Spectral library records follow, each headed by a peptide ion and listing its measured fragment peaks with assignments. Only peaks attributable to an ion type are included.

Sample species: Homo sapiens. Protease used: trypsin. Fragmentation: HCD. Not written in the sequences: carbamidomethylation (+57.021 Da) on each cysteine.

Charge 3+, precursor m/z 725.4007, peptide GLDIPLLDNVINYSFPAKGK
1. 120.081 34 (F immonium)
2. 129.103 60 (y1-H2O+)
3. 130.086 6 (y1-NH3+)
4. 136.076 17 (Y immonium)
5. 141.102 9 (int(PA-CO))
6. 143.118 95 (a2+)
7. 147.113 9 (y1+)
8. 169.098 9 (int(PA))
9. 171.113 67 (b2+)
10. 183.149 46 (int(IP-CO))
11. 186.123 9 (y2-H2O+)
12. 200.139 9 (int(AK))
13. 201.124 51 (int(LD-CO))
14. 204.135 12 (y2+)
15. 211.144 38 (int(IP))
16. 228.134 8 (int(IN))
17. 229.118 23 (int(LD))
18. 230.078 7 (int(DN))
19. 286.140 100 (b3+)
20. 297.192 27 (int(PAK))
21. 324.229 12 (int(IPL))
22. 332.229 12 (y3+)
23. 343.161 6 (int(LDN))
24. 439.256 26 (int(LDIP))
25. 442.229 8 (int(LDNV))
26. 500.319 55 (y5+)
27. 553.297 11 (int(PLLDN))
28. 647.386 14 (y6+)
29. 652.369 15 (int(PLLDNV))
30. 734.425 12 (y7+)
31. 897.482 9 (y8+)
32. 1011.521 14 (y9+)
33. 1124.613 18 (y10+)
Est. probability: 99%

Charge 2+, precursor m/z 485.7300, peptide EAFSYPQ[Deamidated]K
1. 120.081 99 (F immonium)
2. 129.102 18 (y1-H2O+)
3. 130.086 5 (y1-NH3+)
4. 136.076 40 (Y immonium)
5. 147.113 22 (y1+)
6. 173.092 25 (a2+)
7. 183.076 18 (b2-H2O+)
8. 199.108 5 (int(PQ[Deamidated]-CO))
9. 201.087 10 (b2+)
10. 207.113 35 (int(FS-CO))
11. 217.098 5 (int(FS-H2O))
12. 227.102 17 (int(PQ[Deamidated]))
13. 233.129 2 (int(YP-CO))
14. 235.107 16 (int(FS))
15. 258.146 12 (y2-H2O+)
16. 261.125 2 (int(YP))
17. 276.156 11 (y2+)
18. 330.146 9 (b3-H2O+)
19. 355.198 4 (y3-H2O+)
20. 373.208 100 (y3+)
21. 385.687 3 (y6++)
22. 417.178 9 (b4-H2O+)
23. 536.272 39 (y4+)
24. 623.305 50 (y5+)
25. 770.368 30 (y6+)
Est. probability: 99%

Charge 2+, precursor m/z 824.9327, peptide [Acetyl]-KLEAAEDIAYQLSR
1. 136.076 74 (Y immonium)
2. 143.118 39 (a1+)
3. 171.113 100 (b1+)
4. 175.119 70 (y1+)
5. 256.202 38 (a2+)
6. 262.151 20 (y2+)
7. 266.187 13 (b2-H2O+)
8. 267.171 17 (b2-NH3+)
9. 284.198 27 (b2+)
10. 375.237 19 (y3+)
11. 395.228 40 (b3-H2O+)
12. 413.239 35 (b3+)
13. 484.283 28 (b4+)
14. 503.301 29 (y4+)
Est. probability: 95%